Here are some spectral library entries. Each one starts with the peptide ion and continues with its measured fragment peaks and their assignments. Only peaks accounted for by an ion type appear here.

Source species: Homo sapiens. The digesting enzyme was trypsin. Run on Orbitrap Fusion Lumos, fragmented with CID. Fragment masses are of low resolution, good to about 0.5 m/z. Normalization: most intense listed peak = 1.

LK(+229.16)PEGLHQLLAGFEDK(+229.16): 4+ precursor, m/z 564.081
310.72 (0.115) "y3++"
376.21 (0.201) "y1"
377.14 (0.045) "y1 13C"
384.27 (0.112) "y4++"
412.78 (0.149) "y5++"
471.36 (0.081) "b2"
473.21 (0.032) "y2-H2O"
477.57 (0.090) "b11+++"
491.23 (0.616) "y2"
492.19 (0.203) "y2 13C"
496.46 (0.242) "b12+++"
545.53 (0.649) "b13+++"
588.53 (1.000) "b14+++"
595.10 (0.097) "y14+++"
602.24 (0.056) "y3-H2O"
620.34 (0.277) "y3"
621.30 (0.091) "y3 13C"
623.29 (0.043) "b9++"
626.94 (0.365) "b15+++"
680.13 (0.249) "b10++"
715.62 (0.455) "b11++"
744.18 (0.670) "b12++"
817.70 (0.370) "b13++"
Probability correct: 0.99

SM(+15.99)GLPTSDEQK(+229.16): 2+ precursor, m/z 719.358
234.97 (0.061) "b2"
274.06 (0.020) "b3-H2O"
292.07 (0.084) "b3"
376.27 (0.052) "y1"
377.15 (0.181) "a4"
387.09 (0.030) "b4-H2O"
405.11 (0.147) "b4"
405.96 (0.018) "b4 13C"
504.28 (0.045) "y2"
517.28 (0.200) "y7++"
573.96 (0.025) "y8++"
633.30 (0.038) "y3"
710.32 (0.041) "parent-H2O++"
748.37 (0.036) "y4"
835.39 (0.070) "y5"
1015.47 (0.029) "y7-H2O"
1033.48 (1.000) "y7"
1034.52 (0.260) "y7 13C"
1062.37 (0.028) "b10"
1203.62 (0.050) "y9"
Probability correct: 0.99

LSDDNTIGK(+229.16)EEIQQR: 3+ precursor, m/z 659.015
431.19 (0.280) "y3 or b4"
544.30 (0.211) "y4"
580.58 (0.204) "y7++"
608.78 (1.000) "y8++"
628.30 (0.150) "b6-H2O"
665.68 (0.426) "y9++"
673.37 (0.231) "y5"
716.14 (0.373) "y10++"
716.85 (0.180) "b11++"
773.13 (0.441) "y11++ or b12++"
802.41 (0.300) "y6"
803.35 (0.171) "y6 13C"
830.71 (0.236) "y12++"
888.26 (0.704) "y13++"
931.78 (0.318) "y14++"
Probability correct: 0.99

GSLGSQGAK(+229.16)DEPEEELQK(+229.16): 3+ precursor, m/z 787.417
376.20 (0.419) "y1"
499.30 (0.182) "b9-H2O++"
504.34 (0.651) "y2"
512.25 (0.168) "b6-H2O"
551.33 (0.712) "y7++"
600.34 (0.268) "y3-NH3"
617.32 (0.562) "y3"
621.39 (0.398) "b11-H2O++"
630.34 (0.584) "b11++"
653.72 (0.173) "y13+++"
701.69 (0.337) "y15+++"
739.48 (0.273) "y16+++"
743.46 (0.335) "b13++"
746.42 (0.276) "y4"
808.07 (0.175) "b14++"
852.10 (0.238) "y10++"
863.48 (0.256) "b15-H2O++"
872.61 (0.326) "b15++"
875.44 (0.379) "y5"
887.55 (0.226) "y11++"
916.05 (0.880) "y12++"
919.99 (0.440) "b16-H2O++"
928.97 (0.639) "b16++"
980.29 (0.241) "y13++"
993.09 (0.525) "b17++"
1101.56 (1.000) "y7"
1102.60 (0.244) "y7 13C"
1259.62 (0.446) "b11"
Probability correct: 0.99